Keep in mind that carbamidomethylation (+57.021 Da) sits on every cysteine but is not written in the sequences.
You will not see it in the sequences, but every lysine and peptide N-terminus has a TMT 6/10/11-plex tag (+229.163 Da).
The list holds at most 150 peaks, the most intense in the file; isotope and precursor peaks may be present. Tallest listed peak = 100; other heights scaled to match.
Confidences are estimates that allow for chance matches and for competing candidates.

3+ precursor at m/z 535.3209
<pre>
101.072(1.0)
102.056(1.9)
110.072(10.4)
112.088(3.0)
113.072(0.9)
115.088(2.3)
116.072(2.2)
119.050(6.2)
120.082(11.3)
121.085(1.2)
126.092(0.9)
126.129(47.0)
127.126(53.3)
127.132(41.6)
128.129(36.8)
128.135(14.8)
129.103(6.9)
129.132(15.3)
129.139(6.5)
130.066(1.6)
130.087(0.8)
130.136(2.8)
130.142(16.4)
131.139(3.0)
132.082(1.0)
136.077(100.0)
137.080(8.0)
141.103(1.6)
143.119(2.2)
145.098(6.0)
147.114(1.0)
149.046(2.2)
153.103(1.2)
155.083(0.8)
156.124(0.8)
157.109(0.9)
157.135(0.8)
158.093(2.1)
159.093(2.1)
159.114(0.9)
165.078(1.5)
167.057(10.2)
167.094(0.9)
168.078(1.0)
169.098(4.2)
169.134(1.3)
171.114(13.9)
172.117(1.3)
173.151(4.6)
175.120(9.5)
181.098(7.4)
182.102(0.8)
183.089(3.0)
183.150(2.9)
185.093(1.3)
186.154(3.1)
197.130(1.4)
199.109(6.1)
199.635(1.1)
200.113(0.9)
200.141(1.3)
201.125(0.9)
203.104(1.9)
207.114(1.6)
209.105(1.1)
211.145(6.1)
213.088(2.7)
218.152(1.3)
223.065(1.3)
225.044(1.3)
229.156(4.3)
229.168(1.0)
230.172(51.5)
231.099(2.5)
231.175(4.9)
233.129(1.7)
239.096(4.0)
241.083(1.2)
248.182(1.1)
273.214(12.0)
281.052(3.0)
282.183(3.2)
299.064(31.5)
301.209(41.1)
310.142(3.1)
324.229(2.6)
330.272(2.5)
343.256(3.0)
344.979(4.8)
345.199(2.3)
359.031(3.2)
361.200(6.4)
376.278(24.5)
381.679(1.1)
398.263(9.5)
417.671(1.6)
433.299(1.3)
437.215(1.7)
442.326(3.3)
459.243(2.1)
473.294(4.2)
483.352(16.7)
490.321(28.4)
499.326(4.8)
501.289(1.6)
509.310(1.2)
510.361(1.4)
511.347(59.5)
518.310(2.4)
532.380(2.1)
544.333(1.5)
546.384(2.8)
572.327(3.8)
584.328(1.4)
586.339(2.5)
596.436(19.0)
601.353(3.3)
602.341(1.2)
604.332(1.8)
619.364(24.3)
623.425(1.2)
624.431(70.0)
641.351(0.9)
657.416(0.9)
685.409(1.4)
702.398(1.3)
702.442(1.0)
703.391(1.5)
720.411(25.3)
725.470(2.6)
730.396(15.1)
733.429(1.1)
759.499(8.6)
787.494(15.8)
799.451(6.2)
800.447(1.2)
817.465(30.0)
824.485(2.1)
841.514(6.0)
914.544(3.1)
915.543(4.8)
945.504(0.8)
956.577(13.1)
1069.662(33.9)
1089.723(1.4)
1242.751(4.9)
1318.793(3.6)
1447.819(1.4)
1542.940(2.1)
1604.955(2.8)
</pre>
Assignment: APLLYPTENK
Certainty: secure
Formula: C69[13C]8H124N14[15N]2O20; Calculated monoisotopic mass: 1602.9387 Da; Precursor error: +1.4 ppm; Matched intensity: 71%; Bond coverage: 9 of 9; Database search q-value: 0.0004; From protein: Periplasmic nitrate reductase, electron transfer subunit (napB, P39186); Protein's organism: Cupriavidus necator; Measured neutral mass: 1602.941 Da; Residues whose order the peaks leave open: none
Ion assignments: {"376.278": "y1 +K", "490.321": "y2 +N", "619.364": "y3 +E", "720.411": "y4 +T", "817.465": "y5 +P", "301.209": "b1 +A", "398.263": "b2 +P", "511.347": "b3 +L", "624.431": "b4 +L", "787.494": "b5 +Y", "473.294": "y2-17", "601.353": "y3-18", "602.341": "y3-17", "702.398": "y4-18", "703.391": "y4-17", "799.451": "y5-18", "273.214": "a1", "483.352": "a3", "596.436": "a4", "759.499": "a5", "171.114": "int. PT-28", "181.098": "int. PT-18", "183.150": "int. PL-28", "199.109": "int. PT", "203.104": "int. TE-28", "211.145": "int. PL", "213.088": "int. TE-18", "231.099": "int. TE", "324.229": "int. PLL", "102.056": "E immonium", "136.077": "Y immonium", "230.172": "cleaved tag", "126.129": "reporter ion", "127.126": "reporter ion", "127.132": "reporter ion", "128.129": "reporter ion", "128.135": "reporter ion", "129.132": "reporter ion", "129.139": "reporter ion", "130.136": "reporter ion", "130.142": "reporter ion", "131.139": "reporter ion", "137.080": "Y immonium M+1", "172.117": "int. PT-28 M+1", "182.102": "int. PT-18 M+1", "200.113": "int. PT M+1", "231.175": "cleaved tag M+1"}

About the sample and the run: The sample originates from Cupriavidus necator H16. The sample: strain: H16; material: cells. The protein sample was treated with trypsin for digestion. The mass spectrometer used for acquisition was Q Exactive. These are deconvoluted peaks, so an ion of higher charge, the precursor included, can appear at its 1+ m/z.